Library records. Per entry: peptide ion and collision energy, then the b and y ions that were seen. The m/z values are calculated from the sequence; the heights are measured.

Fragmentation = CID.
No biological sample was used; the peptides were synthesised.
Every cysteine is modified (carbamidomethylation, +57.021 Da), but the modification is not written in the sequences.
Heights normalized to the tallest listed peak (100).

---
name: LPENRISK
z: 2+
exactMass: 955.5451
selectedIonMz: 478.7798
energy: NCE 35
ions:
  - [147.113, 2, "y1"]
  - [211.144, 3, "b2"]
  - [234.145, 3, "y2"]
  - [340.187, 3, "b3"]
  - [347.229, 1, "y3"]
  - [362.211, 1, "b6²⁺"]
  - [373.711, 6, "y6²⁺"]
  - [405.727, 3, "b7²⁺"]
  - [422.238, 100, "y7²⁺"]
  - [454.230, 2, "b4"]
  - [503.330, 1, "y4"]
  - [610.331, 3, "b5"]
  - [617.373, 9, "y5"]
  - [723.415, 6, "b6"]
  - [746.416, 10, "y6"]
  - [810.447, 7, "b7"]
  - [843.468, 5, "y7"]

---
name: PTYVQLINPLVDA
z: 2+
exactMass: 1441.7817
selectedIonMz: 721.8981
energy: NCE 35
ions:
  - [304.150, 2, "y3"]
  - [461.239, 4, "b4"]
  - [514.287, 31, "y5"]
  - [589.298, 11, "b5"]
  - [628.330, 87, "y6"]
  - [702.382, 9, "b6"]
  - [741.414, 4, "y7"]
  - [815.466, 100, "b7"]
  - [854.498, 10, "y8"]
  - [929.509, 27, "b8"]
  - [982.557, 4, "y9"]
  - [1081.625, 2, "y10"]
  - [1139.646, 12, "b10"]
  - [1238.714, 10, "b11"]

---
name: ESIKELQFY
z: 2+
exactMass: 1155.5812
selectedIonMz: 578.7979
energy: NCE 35
ions:
  - [182.081, 26, "y1"]
  - [217.082, 2, "b2"]
  - [294.155, 2, "b5²⁺"]
  - [329.150, 100, "y2"]
  - [330.166, 16, "b3"]
  - [414.727, 4, "b7²⁺"]
  - [457.208, 29, "y3"]
  - [458.261, 8, "b4"]
  - [470.761, 4, "y7²⁺"]
  - [488.261, 33, "b8²⁺"]
  - [570.292, 3, "y4"]
  - [587.304, 2, "b5"]
  - [699.335, 8, "y5"]
  - [700.388, 17, "b6"]
  - [827.430, 15, "y6"]
  - [828.446, 64, "b7"]
  - [940.514, 12, "y7"]
  - [975.515, 28, "b8"]

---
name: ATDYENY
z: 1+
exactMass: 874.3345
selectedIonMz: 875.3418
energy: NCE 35
ions:
  - [288.119, 4, "b3"]
  - [296.124, 4, "y2"]
  - [425.167, 7, "y3"]
  - [451.182, 13, "b4"]
  - [580.225, 55, "b5"]
  - [588.230, 12, "y4"]
  - [694.268, 100, "b6"]
  - [703.257, 7, "y5"]
  - [804.305, 3, "y6"]